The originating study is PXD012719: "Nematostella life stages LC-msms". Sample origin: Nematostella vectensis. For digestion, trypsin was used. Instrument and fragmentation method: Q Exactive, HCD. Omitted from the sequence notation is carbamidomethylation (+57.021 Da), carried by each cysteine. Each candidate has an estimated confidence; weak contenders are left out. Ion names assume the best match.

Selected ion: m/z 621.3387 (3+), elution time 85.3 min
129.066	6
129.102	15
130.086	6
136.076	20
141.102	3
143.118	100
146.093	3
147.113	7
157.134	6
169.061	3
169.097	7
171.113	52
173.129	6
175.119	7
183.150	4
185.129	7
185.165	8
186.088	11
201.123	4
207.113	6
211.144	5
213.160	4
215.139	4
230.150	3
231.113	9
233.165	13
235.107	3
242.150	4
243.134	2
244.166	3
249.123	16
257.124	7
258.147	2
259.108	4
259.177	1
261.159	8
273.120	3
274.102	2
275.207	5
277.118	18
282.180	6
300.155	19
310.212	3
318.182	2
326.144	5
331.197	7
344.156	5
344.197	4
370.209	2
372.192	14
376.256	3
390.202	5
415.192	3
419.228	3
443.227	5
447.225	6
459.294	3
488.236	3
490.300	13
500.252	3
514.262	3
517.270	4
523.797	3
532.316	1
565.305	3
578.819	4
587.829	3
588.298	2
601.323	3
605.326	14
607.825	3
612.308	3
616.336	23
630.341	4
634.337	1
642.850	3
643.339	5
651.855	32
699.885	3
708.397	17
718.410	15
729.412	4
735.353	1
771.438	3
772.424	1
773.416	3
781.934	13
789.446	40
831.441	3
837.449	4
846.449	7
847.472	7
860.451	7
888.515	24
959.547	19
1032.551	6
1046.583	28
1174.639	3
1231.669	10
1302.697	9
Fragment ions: y1 +K at 147.113, y2 +K at 275.207, y3 +T at 376.256, y4 +N at 490.300, y5 +D at 605.326, y6 +L at 718.410, y7 +A at 789.446, y8 +V at 888.515, y9 +A at 959.547, y10 +S at 1046.583, y10(2+) at 523.797, y11 +Q at 1174.639, y11(2+) at 587.829, y12 +G at 1231.669, y12(2+) at 616.336, y13 +A at 1302.697, y13(2+) at 651.855, y14(2+) +L at 708.397, y15(2+) +F at 781.934, y16(2+) +E at 846.449, b2 +GI at 171.113, b3 +E at 300.155, b4 +F at 447.225, y1-H2O at 129.102, y1-NH3 at 130.086, y5-NH3 at 588.298, y7-H2O at 771.438, y7-NH3 at 772.424, y11-H2O(2+) at 578.819, y12-NH3(2+) at 607.825, y13-H2O(2+) at 642.850, y13-NH3(2+) at 643.339, y14-NH3(2+) at 699.885, y15-NH3(2+) at 773.416, y16-H2O(2+) at 837.449, a2 at 143.118, a4 at 419.228, internal AG at 129.066, internal LA-CO at 157.134, internal LA at 185.129, internal GQ at 186.088, internal IE-CO at 215.139, internal TK at 230.150, internal FL-CO at 233.165, internal LAG at 242.150, internal IE at 243.134, internal EF-CO at 249.123, internal AGQ at 257.124, internal SAV at 258.147, internal EF-H2O at 259.108, internal FL at 261.159, internal GQS at 273.120, internal EF at 277.118, internal AGQS at 344.156, internal LAGQ at 370.209, internal IEF-H2O at 372.192, internal IEF at 390.202
Top candidate: GIEFLAGQSAVALDNTKK
Est. probability: 99%
Mods: none
Bond coverage: 16 of 17
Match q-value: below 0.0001
Protein: Rieske domain-containing protein (NEMVEDRAFT_v1g86396, A7RMA2)
Taxon: Nematostella vectensis
Precursor neutral mass: 1860.994 Da
Probable co-eluting peptide: APLVMVIGEPSK (2+, m/z 620.85): b2 at 169.097, b3 at 282.180, y3 at 331.197, y7 at 729.412, y8 at 860.451